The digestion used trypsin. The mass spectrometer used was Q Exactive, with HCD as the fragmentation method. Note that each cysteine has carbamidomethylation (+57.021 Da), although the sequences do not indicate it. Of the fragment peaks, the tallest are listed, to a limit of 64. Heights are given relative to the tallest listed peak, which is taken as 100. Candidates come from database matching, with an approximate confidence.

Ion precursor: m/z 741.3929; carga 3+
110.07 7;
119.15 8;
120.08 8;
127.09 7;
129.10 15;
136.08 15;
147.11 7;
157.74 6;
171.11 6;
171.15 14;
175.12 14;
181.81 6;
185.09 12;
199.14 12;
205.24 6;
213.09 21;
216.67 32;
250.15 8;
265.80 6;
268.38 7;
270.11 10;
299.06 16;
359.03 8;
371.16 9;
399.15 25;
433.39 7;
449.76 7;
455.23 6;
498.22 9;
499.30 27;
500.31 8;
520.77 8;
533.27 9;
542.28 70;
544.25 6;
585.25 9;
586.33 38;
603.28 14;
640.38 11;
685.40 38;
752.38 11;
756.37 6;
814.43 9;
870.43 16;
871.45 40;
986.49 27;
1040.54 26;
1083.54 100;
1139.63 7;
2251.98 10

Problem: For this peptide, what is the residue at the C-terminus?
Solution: Arginine, written R.

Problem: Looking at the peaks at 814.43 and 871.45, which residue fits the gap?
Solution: The two peaks differ by 57.02; this matches glycine (G), residue mass 57.02.

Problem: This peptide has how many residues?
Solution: A total of 23 residues.

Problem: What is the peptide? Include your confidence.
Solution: VVAADM(+15.99)PIGLGVPDGEVSPGVAR, 99%

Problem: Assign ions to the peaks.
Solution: 171.11 [VA internal], 171.15 [a2], 175.12 [y1], 185.09 [SP internal], 199.14 [b2], 213.09 [PD internal], 250.15 [y5^2], 270.11 [PDG internal], 399.15 [PDGE internal], 499.30 [y5], 533.27 [y11-H2O^2], 542.28 [y11^2], 585.25 [PDGEVS internal], 586.33 [y6], 603.28 [b6], 685.40 [y7], 814.43 [y8], 870.43 [b9], 871.45 [y9], 986.49 [y10], 1040.54 [b11], 1083.54 [y11], 1139.63 [b12]

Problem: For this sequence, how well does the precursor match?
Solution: The calculated value is m/z 741.3877, and the resulting error is +7.0 ppm.

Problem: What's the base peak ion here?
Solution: Ion: y11. m/z: 1083.54. Corresponds to the last 11 residues (PDGEVSPGVAR), charge 1+.